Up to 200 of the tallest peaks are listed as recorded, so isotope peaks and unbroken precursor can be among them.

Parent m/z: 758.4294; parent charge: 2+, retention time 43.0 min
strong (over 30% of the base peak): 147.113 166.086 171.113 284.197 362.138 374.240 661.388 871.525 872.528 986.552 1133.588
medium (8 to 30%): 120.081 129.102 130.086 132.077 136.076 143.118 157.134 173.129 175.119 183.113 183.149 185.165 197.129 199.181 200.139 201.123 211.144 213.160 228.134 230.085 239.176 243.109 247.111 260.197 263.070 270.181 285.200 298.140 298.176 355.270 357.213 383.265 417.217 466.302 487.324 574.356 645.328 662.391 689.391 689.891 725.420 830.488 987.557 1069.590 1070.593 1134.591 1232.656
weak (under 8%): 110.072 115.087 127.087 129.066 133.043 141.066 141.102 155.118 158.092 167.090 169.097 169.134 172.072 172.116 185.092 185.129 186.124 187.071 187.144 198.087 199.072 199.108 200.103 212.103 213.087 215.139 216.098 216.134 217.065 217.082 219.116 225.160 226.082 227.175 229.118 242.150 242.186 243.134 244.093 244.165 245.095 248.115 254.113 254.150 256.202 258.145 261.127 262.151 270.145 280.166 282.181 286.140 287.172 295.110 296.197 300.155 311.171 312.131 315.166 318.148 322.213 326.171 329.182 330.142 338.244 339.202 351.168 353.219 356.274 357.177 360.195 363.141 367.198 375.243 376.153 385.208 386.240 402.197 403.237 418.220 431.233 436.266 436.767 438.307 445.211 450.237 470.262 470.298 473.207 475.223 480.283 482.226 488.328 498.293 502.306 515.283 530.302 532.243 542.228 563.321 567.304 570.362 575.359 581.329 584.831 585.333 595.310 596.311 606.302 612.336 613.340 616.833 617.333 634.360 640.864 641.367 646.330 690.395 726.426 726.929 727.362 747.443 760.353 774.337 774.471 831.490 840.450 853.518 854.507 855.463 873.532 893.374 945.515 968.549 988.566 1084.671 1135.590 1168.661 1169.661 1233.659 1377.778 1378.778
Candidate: LGIVM(ox)DPISSINIK (0.99)
Modifications: oxidation on M5; Calculated mass: 1514.8378 Da; Matched intensity: 54%; Cleavages seen: 12 of 13; Protein: Glutathione synthetase (gshB, B6EMV4); Species: Aliivibrio salmonicida
Ions assigned: 129.102 is y1-H2O+ | 130.086 is y1-NH3+ | 143.118 is a2+ | 147.113 is y1+ | 171.113 is b2+ | 172.116 is b2+ isotope | 242.186 is y2-H2O+ | 256.202 is a3+ | 260.197 is y2+ | 270.181 is int GIV | 280.166 is int PIS-H2O | 284.197 is b3+ | 285.200 is b3+ isotope | 298.176 is int PIS | 315.166 is int SIN | 326.171 is int DPI | 355.270 is a4+ | 356.274 is a4+ isotope | 357.213 is y3-NH3+ | 360.195 is int IVM(ox) | 362.138 is int VM(ox)D | 363.141 is int VM(ox)D isotope | 374.240 is y3+ | 375.243 is y3+ isotope | 383.265 is b4+ | 385.208 is int PISS | 402.197 is int SSIN | 417.217 is int GIVM(ox) | 418.220 is int GIVM(ox) isotope | 436.266 is y8++ | 436.767 is y8++ isotope | 466.302 is b5-CH4SO+ | 470.298 is y4-NH3+ | 473.207 is int M(ox)DPI | 475.223 is int IVM(ox)D | 487.324 is y4+ | 488.328 is y4+ isotope | 498.293 is int PISSI | 502.306 is a5+ | 530.302 is b5+ | 574.356 is y5+ | 575.359 is y5+ isotope | 581.329 is b6-CH4SO+ | 584.831 is y11-CH4SO++ | 585.333 is y11-CH4SO++ isotope | 612.336 is int PISSIN | 613.340 is int PISSIN isotope | 616.833 is y11++ | 617.333 is a6+ | 645.328 is b6+ | 646.330 is b6+ isotope | 661.388 is y6+ | 662.391 is y6+ isotope | 726.426 is prec-CH4SO++ | 726.929 is prec-CH4SO++ isotope | 774.471 is y7+ | 853.518 is y8-H2O+ | 855.463 is b8+ | 871.525 is y8+ | 872.528 is y8+ isotope | 873.532 is y8+ 2nd isotope | 968.549 is y9-H2O+ | 986.552 is y9+ | 987.557 is y9+ isotope | 988.566 is y9+ 2nd isotope | 1069.590 is y10-CH4SO+ | 1070.593 is y10-CH4SO+ isotope | 1133.588 is y10+ | 1134.591 is y10+ isotope | 1135.590 is y10+ 2nd isotope | 1168.661 is y11-CH4SO+ | 1169.661 is y11-CH4SO+ isotope | 1232.656 is y11+ | 1233.659 is y11+ isotope

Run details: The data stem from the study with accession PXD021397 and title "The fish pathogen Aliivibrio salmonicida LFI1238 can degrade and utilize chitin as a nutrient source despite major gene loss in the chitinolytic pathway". The sample is from Aliivibrio salmonicida LFI1238. Conditions of this sample: strain: LFI1238; medium: minimal medium with 1% beta-chitin as sole carbon source; time: mid-exponential phase. The proteins underwent trypsin digestion. Fragmentation by HCD; spectra measured on Q Exactive.